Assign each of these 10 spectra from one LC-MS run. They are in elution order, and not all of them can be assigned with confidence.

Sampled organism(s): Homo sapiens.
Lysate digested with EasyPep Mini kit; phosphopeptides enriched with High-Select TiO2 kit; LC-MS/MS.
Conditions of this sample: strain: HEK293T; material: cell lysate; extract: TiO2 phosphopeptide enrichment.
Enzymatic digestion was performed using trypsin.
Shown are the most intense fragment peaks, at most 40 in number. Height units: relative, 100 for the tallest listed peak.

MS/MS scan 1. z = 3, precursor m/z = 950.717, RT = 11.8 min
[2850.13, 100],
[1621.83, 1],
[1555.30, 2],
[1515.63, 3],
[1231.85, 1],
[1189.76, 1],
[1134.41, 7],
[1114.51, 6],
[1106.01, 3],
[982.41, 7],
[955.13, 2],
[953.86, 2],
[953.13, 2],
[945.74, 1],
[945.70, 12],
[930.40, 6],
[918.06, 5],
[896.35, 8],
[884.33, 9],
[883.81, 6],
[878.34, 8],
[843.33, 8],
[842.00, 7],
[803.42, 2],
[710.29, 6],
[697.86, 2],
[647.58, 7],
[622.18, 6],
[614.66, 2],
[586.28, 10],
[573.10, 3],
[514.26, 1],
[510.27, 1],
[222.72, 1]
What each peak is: none made
Peptide call: no reliable match

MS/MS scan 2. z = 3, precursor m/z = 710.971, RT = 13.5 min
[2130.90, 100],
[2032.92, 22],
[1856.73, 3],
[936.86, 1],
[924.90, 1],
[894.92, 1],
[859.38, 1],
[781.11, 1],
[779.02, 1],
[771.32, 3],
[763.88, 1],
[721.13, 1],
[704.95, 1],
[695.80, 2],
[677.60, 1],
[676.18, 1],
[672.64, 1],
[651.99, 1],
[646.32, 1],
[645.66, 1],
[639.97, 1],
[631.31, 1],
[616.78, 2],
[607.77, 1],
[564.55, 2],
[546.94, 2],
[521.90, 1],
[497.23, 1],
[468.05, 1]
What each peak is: y13++ (771.32) | b12++ (695.80) | b16+ (1856.73) | y15-H3PO4++ (859.38) | y16-H3PO4++ (924.90) | precursor-H2O+++ (704.95) | precursor+ (2130.90)
Peptide call: ALMHHPDRHS[Phospho]GAS[Phospho]AEVQK
Certainty: fairly confident
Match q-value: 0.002; Order taken from the database: A1-H5, P6-A12, S13-V16, Q17-K18

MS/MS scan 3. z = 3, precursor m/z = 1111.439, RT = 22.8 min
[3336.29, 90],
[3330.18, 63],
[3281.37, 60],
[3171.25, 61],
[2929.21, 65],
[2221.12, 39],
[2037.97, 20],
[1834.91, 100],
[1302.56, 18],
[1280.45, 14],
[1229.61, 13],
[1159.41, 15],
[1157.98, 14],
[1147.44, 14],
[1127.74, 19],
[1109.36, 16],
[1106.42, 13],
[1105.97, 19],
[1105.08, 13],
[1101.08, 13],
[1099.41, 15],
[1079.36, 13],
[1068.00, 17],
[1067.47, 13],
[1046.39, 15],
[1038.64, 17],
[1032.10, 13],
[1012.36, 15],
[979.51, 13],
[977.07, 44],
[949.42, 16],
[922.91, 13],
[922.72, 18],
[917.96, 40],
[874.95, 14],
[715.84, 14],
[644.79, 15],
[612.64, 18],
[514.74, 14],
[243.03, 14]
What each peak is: none made
Peptide call: no peptide assigned

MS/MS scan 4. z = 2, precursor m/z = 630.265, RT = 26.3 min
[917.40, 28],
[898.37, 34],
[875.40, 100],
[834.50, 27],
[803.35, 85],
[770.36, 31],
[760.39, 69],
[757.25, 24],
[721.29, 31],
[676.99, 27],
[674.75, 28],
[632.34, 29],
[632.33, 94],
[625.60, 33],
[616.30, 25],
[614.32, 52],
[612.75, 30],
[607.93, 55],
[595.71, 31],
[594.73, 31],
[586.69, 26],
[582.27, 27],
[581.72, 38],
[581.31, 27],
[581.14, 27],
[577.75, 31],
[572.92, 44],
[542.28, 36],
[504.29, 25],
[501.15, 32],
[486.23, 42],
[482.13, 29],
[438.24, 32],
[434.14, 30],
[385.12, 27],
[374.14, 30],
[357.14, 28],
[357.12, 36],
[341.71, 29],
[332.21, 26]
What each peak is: y5+ (632.33) | b6+ (757.25) | y5-H2O+ (614.32)
Peptide call: S[Phospho]MESIEIDQK
Certainty: doubtful
Next best: SMES[Phospho]IEIDQK - doubtful

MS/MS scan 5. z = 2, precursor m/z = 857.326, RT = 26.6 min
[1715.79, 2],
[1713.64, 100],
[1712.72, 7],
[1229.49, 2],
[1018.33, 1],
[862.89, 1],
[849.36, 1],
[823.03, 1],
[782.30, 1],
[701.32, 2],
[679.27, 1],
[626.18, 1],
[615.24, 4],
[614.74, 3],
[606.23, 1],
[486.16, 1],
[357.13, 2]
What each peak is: none made
Peptide call: no reliable match

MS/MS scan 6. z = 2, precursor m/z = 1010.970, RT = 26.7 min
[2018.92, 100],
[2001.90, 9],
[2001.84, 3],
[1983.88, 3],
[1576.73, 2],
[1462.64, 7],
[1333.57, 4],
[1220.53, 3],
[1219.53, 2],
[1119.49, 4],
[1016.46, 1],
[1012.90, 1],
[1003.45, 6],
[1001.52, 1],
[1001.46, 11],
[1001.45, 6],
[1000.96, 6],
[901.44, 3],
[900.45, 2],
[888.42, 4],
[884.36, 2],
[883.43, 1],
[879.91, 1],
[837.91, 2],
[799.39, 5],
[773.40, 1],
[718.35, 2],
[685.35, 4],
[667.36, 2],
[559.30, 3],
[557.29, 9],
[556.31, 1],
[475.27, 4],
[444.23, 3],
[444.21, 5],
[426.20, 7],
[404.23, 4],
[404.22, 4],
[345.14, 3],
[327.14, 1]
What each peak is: none made
Peptide call: unknown

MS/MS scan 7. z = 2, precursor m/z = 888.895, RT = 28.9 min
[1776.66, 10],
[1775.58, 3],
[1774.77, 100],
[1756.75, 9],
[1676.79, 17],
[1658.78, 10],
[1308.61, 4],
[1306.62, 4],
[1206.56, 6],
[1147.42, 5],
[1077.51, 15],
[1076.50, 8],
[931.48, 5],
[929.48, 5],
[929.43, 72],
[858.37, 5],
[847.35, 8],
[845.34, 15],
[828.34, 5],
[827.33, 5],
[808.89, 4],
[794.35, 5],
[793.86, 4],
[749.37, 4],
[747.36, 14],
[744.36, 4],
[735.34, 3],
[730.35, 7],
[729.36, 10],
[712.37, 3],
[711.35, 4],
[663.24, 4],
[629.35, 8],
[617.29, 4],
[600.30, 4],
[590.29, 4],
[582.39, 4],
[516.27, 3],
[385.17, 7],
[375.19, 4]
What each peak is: y5+ (663.24) | b7+ (729.36) | b9+ +EA (929.43) | b7-H2O+ (711.35)
Peptide call: NQSAEAKEAKGS[Phospho]GYEK
Certainty: tentative
Next best: NQSAEAKEAKGSGY[Phospho]EK - doubtful

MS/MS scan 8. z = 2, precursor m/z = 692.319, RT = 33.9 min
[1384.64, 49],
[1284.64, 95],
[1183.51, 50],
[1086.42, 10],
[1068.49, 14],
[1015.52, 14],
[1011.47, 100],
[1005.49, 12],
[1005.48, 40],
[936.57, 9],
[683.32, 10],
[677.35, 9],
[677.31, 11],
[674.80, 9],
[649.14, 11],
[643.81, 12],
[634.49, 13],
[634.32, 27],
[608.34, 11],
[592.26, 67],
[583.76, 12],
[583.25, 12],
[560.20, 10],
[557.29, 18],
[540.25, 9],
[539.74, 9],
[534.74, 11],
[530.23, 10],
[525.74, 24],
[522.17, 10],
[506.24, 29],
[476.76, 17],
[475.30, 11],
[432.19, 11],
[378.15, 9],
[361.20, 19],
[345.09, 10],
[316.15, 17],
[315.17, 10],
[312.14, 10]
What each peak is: none made
Peptide call: no confident match

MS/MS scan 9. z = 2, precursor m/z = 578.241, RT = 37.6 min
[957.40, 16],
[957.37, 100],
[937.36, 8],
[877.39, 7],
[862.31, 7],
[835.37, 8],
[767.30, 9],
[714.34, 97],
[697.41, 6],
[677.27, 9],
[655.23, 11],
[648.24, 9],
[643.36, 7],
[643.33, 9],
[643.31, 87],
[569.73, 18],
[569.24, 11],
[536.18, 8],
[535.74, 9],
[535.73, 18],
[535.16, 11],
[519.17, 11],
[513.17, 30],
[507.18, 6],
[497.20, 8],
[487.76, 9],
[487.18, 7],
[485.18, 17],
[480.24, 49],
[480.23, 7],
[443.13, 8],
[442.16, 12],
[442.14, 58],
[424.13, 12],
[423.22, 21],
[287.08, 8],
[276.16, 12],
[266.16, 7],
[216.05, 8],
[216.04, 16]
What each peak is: none made
Peptide call: no reliable match

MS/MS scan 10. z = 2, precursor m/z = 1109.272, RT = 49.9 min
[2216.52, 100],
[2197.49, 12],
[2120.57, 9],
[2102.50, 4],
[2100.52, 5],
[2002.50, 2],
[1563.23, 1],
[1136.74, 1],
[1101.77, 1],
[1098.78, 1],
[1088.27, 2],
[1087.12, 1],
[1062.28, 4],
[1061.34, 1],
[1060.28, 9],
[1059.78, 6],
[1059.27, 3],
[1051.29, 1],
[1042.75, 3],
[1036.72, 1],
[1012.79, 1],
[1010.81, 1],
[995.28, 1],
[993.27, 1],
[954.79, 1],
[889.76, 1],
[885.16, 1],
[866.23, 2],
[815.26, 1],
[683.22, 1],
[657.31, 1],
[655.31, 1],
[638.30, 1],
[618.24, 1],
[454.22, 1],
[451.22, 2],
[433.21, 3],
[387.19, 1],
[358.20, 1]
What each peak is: none made
Peptide call: no reliable match